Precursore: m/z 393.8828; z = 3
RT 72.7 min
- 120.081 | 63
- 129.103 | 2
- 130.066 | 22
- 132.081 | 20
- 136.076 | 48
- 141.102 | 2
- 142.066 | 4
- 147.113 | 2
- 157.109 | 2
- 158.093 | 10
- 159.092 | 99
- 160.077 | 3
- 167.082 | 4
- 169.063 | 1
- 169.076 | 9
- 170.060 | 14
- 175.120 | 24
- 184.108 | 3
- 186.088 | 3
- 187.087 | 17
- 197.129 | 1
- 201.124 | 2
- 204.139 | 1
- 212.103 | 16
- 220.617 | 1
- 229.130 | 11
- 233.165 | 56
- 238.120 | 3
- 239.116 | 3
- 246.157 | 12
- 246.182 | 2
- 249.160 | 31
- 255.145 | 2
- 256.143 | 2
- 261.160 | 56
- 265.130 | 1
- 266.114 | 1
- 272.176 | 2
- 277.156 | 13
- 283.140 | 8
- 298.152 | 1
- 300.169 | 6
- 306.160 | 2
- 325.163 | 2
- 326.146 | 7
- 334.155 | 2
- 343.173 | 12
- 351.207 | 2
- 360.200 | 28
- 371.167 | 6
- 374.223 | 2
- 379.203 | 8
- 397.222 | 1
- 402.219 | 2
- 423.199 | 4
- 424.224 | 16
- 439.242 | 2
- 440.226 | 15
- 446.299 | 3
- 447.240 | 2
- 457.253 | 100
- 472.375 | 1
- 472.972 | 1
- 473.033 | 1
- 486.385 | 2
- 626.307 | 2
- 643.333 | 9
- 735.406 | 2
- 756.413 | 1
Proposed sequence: FLYIWPNAR (confidence 99%)
Mods: none; Formula: C59H82N14O12; Monoisotopic mass: 1178.6237 Da; Precursor mass error: +2.5 ppm; Matched intensity: 79%; Bonds covered: 7 of 8; From protein: Methylcrotonoyl-CoA carboxylase beta chain, mitochondrial (MCCC2, Q9HCC0); Order not fixed by the main ion series: F1-L2
Fragment matches:
120.081 → imm. F
136.076 → imm. Y
157.109 → y1-H2O
158.093 → y1-NH3
159.092 → imm. W
175.120 → y1
184.108 → internal PN-CO
186.088 → internal NA
212.103 → internal PN
220.617 → y4-NH3 2+
229.130 → y4 2+
233.165 → a2
246.157 → y2
249.160 → internal LY-CO
261.160 → b2
272.176 → internal IW-CO
277.156 → internal LY
283.140 → internal PNA
300.169 → internal IW
343.173 → y3-NH3
360.200 → y3
397.222 → internal IWP
424.224 → b3
439.242 → y4-H2O
440.226 → y4-NH3
457.253 → y4
626.307 → y5-NH3
643.333 → y5
756.413 → y6

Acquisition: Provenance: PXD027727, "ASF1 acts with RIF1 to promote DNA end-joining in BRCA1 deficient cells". The sample analysed here came from Homo sapiens. Sample conditions: strain: HEK293T; material: cells; genotype: SFB tag knock-in at endogenous RIF1 N-terminus; treatment: bait: SFB-RIF1; extract: soluble fraction, tandem affinity purification. The protease used was trypsin. Fragmentation was carried out by HCD, with Q Exactive HF as the instrument.